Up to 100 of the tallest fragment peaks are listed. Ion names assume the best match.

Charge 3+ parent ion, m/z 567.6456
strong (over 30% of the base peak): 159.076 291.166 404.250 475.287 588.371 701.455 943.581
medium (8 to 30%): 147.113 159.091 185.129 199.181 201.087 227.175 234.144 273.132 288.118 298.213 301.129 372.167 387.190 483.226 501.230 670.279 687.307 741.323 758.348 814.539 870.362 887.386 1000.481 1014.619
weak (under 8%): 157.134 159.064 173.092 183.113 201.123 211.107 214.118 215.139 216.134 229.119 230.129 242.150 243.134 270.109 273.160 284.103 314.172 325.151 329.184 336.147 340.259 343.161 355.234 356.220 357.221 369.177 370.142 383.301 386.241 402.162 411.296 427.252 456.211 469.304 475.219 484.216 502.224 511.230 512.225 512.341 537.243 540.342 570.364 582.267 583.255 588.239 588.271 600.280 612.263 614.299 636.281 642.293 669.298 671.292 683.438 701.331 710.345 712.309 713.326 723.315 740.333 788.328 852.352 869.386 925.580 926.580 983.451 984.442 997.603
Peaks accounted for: 147.113 -> y1; 234.144 -> y2; 291.166 -> y3; 404.250 -> y4; 475.287 -> y5; 588.371 -> y6; 701.455 -> y7; 814.539 -> y8; 943.581 -> y9; 1014.619 -> y10; 159.076 -> b2; 288.118 -> b3; 387.190 -> b4; 501.230 -> b5; 687.307 -> b6; 758.348 -> b7; 887.386 -> b8; 1000.481 -> b9; 216.134 -> y2-H2O; 386.241 -> y4-H2O; 570.364 -> y6-H2O; 683.438 -> y7-H2O; 270.109 -> b3-H2O; 369.177 -> b4-H2O; 669.298 -> b6-H2O; 670.279 -> b6-NH3; 740.333 -> b7-H2O; 741.323 -> b7-NH3; 869.386 -> b8-H2O; 870.362 -> b8-NH3; 983.451 -> b9-NH3; 157.134 -> int. IA-CO; 173.092 -> int. AE-CO; 185.129 -> int. IA; 199.181 -> int. II-CO; 201.087 -> int. AE; 201.123 -> int. EV-CO; 211.107 -> int. EV-H2O; 214.118 -> int. VN; 215.139 -> int. EI-CO; 227.175 -> int. II; 229.119 -> int. EV; 242.150 -> int. ALG; 243.134 -> int. EI; 273.132 -> int. NW-CO; 298.213 -> int. IIA; 301.129 -> int. NW; 314.172 -> int. AEI; 325.151 -> int. EVN-H2O; 329.184 -> int. ALGS; 340.259 -> int. III; 343.161 -> int. EVN; 355.234 -> int. IALG; 356.220 -> int. EII; 372.167 -> int. NWA; 411.296 -> int. IIIA; 427.252 -> int. AEII; 469.304 -> int. EIII; 159.091 -> immonium W
Possible identities: {"SAEVNWAEIIIALGSK": 0.99}
Elemental formula: C77H125N19O24; Bonds covered: 14 of 15; Protein's organism: Bdellovibrio bacteriovorus; Observed mass: 1699.915 Da; Order not shown by the fragments: S1-A2

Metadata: Conditions of this sample: organism: Bdellovibrio bacteriovorus; material: cells; extract: whole cell extract; method: Q Exactive, HCD, 120 min gradient. Proteolysis: trypsin. The fragmentation method was HCD.